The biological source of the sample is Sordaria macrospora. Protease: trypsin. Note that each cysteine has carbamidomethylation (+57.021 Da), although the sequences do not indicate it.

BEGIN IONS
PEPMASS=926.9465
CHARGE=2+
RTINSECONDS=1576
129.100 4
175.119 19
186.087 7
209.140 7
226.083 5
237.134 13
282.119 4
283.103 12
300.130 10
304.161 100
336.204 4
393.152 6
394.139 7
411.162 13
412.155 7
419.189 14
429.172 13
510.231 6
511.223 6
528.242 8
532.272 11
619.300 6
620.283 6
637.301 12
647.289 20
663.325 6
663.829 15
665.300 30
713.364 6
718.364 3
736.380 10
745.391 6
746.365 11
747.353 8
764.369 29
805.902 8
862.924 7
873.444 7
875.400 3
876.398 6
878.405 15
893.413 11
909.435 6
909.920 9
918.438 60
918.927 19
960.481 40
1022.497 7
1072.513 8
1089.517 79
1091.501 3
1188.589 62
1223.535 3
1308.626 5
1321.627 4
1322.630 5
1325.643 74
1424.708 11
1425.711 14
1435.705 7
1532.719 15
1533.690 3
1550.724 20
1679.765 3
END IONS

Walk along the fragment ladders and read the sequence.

The neutral mass of the precursor (m/z 926.9465, 2+) is 1851.878 Da.

y series (read from the C-terminus; start 19.018, water plus a proton):
y1 175.119: +156.101 = R
y2 304.161: +129.042 = E
y3 419.189: +115.028 = D
y4 532.272: +113.083 = L/I
y6 745.391: +213.119 = perhaps G + R, or N + V (order unknown)
y7 873.444: +128.053 = Q
y8 960.481: +87.037 = S
y9 1089.517: +129.036 = E
y10 1188.589: +99.072 = V
y11 1325.643: +137.054 = H
y12 1424.708: +99.065 = V
MH+ - last y ion: 428.18 = an unresolved gap

b ions in order from the N-terminus, measured from a proton (1.007):
b(n) 429.172: +428.165 = an unresolved gap
b(n) 528.242: +99.070 = V
b(n) 665.300: +137.058 = H
b(n) 764.369: +99.069 = V
b(n) 893.413: +129.044 = E

Partial sequence: [428.165 Da]VHVESQ[213.119 Da]LDER. Read L as L or I.

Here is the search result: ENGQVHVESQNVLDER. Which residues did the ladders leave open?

- ENGQ: calculated 428.166, observed 428.165
- NV: calculated 213.111, observed 213.119
The whole peptide comes to 1851.871 Da, against 1851.878 measured.

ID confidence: 0.99
Ion assignments:
304.16 → y2
1089.52 → y9
1325.64 → y11
1188.59 → y10
918.44 → prec-NH3(2+)
960.48 → y8
665.30 → b6
764.37 → b7
647.29 → b6-H2O
175.12 → y1
1425.71 → y12 isotope
419.19 → y3
237.13 → int VH
411.16 → b4-H2O
429.17 → b4
283.10 → b3-H2O
893.41 → b8
746.37 → b7-H2O
532.27 → y4
1424.71 → y12
300.13 → int NGQ
528.24 → b5
873.44 → y7
186.09 → int GQ
209.14 → int VH-CO
663.33 → y11(2+)
745.39 → y6
510.23 → b5-H2O
226.08 → b2-H2O
1308.63 → y11-NH3
336.20 → int VHV
875.40 → b8-H2O